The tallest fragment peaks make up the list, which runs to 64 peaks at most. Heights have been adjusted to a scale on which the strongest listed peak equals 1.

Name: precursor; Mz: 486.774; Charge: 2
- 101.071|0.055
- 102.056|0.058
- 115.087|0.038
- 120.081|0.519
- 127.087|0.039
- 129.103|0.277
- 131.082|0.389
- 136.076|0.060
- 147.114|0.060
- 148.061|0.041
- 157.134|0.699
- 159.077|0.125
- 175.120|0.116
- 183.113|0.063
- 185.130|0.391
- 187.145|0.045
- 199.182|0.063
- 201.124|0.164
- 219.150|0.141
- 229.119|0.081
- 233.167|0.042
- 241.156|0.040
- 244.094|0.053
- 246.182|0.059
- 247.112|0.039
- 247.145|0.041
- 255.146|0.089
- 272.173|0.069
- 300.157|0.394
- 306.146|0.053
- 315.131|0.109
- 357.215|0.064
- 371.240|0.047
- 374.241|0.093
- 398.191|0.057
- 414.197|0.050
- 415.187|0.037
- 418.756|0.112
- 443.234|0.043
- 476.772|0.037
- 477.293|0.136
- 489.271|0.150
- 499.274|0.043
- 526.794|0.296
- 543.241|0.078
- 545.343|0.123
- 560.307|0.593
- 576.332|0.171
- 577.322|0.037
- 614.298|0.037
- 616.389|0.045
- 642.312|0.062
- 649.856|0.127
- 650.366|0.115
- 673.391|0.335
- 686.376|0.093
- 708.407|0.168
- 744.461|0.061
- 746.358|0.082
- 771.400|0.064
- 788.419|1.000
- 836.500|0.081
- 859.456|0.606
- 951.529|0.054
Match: LADIADQVK
Confidence in the match: secure, 99%
Modifications: none; Molecular formula: C42H73N11O15; Calculated mass: 971.5288 Da; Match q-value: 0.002; Measured neutral mass: 971.533 Da; Cleavage: one end was not made by the enzyme; Order not fixed by the main ion series: none
Annotated peaks:
| m/z | ion |
|---|---|
| 788.419 | y7 |
| 157.134 | a2 |
| 859.456 | y8 |
| 560.307 | y5 |
| 300.157 | b3 |
| 185.130 | b2 |
| 673.391 | y6 |
| 129.103 | y1-18 |
| 201.124 | int. DI-28 |
| 489.271 | y4 |
| 315.131 | int. ADQ |
| 374.241 | y3 |
| 229.119 | int. DI |
| 357.215 | y3-17 |
| 771.400 | y7-17 |
| 147.114 | y1 |
| 246.182 | y2 |
| 101.071 | Q immonium |
| 244.094 | int. DQ |
| 415.187 | int. DIAD |

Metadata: The sample originates from Desulfofundulus sp. TPOSR. Cell pellets sonicated in Tris-HCl, reduced (DTT), denatured (urea), alkylated (acrylamide), protein aggregation capture on magnetic beads, trypsin digestion, C8 cleanup; nanoLC C18 50 min gradient, Orbitrap Exploris 480 MS/MS, label-free quantification. Conditions of this sample: strain: TPOSR (DSM 110707); genome: GCF_011393055.1; material: cells; treatment: methanol (20 mM) as electron donor; time: mid-exponential phase. The peptides come from proteins digested with trypsin. Data were collected with HCD fragmentation on Orbitrap Exploris 480.